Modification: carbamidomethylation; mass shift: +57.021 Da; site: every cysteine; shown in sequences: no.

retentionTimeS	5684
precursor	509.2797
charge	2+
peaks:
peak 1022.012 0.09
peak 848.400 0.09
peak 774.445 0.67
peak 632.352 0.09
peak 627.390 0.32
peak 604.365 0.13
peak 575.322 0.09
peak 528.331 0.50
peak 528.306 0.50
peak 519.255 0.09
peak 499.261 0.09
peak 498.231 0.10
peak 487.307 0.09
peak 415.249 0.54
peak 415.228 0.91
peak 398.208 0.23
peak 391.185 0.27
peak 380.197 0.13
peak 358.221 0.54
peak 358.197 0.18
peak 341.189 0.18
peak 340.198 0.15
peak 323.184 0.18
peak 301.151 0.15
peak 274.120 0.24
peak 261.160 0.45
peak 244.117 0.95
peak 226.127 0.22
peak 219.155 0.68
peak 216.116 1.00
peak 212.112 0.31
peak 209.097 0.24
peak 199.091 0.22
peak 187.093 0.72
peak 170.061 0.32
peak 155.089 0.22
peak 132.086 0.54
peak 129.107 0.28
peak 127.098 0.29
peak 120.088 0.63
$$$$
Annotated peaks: 261.160 (y_2 +NK), 358.197 (y_3 +P), 415.228 (y_4 +G), 528.306 (y_5 +I), 627.390 (y_6 +V), 774.445 (y_7 +F), 244.117 (b_2 +GW), 391.185 (b_3 +F), 340.198 (y_3-H2O), 341.189 (y_3-NH3), 398.208 (y_4-NH3), 216.116 (a_2)
Matches:
  GWFVIGPNK | high
Theoretical neutral mass: 1016.5444 Da
Mass error: +0.5 ppm
Explained intensity: 43%
Bonds covered: 6 of 8
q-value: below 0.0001
Precursor neutral mass: 1016.545 Da
Order taken from the database: G1-W2, N8-K9

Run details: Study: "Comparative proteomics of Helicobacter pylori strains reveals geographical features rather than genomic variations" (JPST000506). Sample conditions: organism: Helicobacter pylori. Protein cleavage by trypsin.